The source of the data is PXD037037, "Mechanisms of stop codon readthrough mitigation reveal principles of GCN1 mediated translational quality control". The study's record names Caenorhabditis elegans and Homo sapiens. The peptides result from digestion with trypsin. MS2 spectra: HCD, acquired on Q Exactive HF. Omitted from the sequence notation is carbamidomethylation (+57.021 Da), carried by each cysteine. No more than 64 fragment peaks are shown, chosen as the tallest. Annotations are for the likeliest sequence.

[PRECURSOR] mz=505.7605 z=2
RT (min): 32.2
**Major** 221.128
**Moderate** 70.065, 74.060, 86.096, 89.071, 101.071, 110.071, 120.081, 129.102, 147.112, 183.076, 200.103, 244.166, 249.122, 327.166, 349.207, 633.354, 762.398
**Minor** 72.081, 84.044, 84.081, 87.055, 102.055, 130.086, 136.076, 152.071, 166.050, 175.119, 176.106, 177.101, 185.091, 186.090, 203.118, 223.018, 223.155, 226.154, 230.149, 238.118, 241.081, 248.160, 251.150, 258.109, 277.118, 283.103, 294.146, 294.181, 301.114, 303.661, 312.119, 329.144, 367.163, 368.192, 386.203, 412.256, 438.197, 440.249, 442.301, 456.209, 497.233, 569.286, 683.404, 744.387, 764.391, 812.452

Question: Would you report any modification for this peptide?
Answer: No modifications to list.

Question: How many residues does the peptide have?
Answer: 9 residues.

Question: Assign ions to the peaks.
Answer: 147.112 is y1 +K; 248.160 is y2 +T; 349.207 is y3 +T; 633.354 is y6 +GNL; 762.398 is y7 +E; 249.122 is b2 +TF; 129.102 is y1-H2O; 130.086 is y1-NH3; 230.149 is y2-H2O; 744.387 is y7-H2O; 74.060 is a1; 221.128 is a2; 277.118 is FE internal; 283.103 is EGN-H2O internal; 301.114 is EGN internal; 386.203 is GNLT internal; 84.044 is immonium E-H2O; 84.081 is immonium K-NH3; 86.096 is immonium L/I; 87.055 is immonium N; 102.055 is immonium E; 120.081 is immonium F

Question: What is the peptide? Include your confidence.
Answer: TFEGNLTTK, probability 99%